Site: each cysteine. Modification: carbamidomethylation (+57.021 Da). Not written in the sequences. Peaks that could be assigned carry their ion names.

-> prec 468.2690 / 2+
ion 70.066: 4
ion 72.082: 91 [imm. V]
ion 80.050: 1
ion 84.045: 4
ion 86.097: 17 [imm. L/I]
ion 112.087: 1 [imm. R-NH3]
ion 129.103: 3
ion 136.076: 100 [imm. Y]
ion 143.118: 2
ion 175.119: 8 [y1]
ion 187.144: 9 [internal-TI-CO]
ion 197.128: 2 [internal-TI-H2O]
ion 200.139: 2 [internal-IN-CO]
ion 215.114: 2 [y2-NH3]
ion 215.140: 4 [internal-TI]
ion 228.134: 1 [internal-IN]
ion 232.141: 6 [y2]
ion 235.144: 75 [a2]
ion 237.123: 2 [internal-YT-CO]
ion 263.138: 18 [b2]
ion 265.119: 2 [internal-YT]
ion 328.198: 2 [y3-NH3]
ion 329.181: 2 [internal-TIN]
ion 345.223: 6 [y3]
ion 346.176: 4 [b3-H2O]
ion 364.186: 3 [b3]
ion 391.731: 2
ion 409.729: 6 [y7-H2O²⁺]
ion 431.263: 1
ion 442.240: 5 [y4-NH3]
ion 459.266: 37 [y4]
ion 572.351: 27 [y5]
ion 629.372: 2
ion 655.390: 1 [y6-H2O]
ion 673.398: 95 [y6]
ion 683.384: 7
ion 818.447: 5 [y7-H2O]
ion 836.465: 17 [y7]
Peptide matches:
- VYTINLGR: high
Modified residues: none
Calculated mass: 934.5236 Da
Error: -0.2 ppm
Intensity explained: 95%
Backbone bonds with an ion: 7 of 7
From protein: Large ribosomal subunit protein eL31 (rpl31e, A0A060HIG5)
Protein's organism: Nitrososphaera viennensis
Order taken from the database: none

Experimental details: Source species: Nitrososphaera viennensis EN76. Sample details: strain: EN76; material: cells; treatment: copper limitation (TETA chelator); time: 13 days; extract: TRIzol protein extract. enzyme=trypsin. Instrument: Q Exactive Plus. Fragment m/z values are singly charged equivalents where a charge could be assigned, and as recorded otherwise.